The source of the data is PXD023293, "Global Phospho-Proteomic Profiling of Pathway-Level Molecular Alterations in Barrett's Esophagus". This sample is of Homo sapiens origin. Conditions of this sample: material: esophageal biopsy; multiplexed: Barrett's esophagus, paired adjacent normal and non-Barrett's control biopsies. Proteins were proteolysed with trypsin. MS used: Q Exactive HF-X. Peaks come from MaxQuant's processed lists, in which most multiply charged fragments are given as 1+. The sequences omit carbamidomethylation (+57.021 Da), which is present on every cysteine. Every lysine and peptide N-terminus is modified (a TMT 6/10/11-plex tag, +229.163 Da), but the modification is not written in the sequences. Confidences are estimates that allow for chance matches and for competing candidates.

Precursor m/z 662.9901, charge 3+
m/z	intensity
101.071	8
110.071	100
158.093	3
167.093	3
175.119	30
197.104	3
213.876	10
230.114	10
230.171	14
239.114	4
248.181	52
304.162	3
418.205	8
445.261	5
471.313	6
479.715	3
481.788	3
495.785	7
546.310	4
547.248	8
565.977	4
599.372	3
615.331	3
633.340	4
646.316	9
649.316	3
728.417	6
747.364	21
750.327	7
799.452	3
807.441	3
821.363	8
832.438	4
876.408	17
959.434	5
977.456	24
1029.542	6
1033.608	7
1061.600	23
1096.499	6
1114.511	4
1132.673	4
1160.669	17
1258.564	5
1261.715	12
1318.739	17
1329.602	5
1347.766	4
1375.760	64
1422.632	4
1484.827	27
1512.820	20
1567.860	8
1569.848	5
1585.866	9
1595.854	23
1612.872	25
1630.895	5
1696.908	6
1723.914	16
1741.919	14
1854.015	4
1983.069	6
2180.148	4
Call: LQQEATEHATESEER
How sure: 99%
Modified residues: only the fixed ones
Monoisotopic mass: 1985.9493 Da
Precursor error: -0.4 ppm
Matched intensity: 26%
Observed mass: 1985.948 Da
Order not fixed by the main ion series: L1-Q2, T6-E7, T10-E13
Peaks accounted for: imm. Q = 101.071, imm. H = 110.071, y1-NH3 = 158.093, y1 = 175.119, intact tag = 230.171, y2 = 304.162, b2 = 471.313, y8++ = 479.715, b3 = 599.372, b4 = 728.417, y6 = 750.327, b5 = 799.452, y7 = 821.363, b7 = 1029.542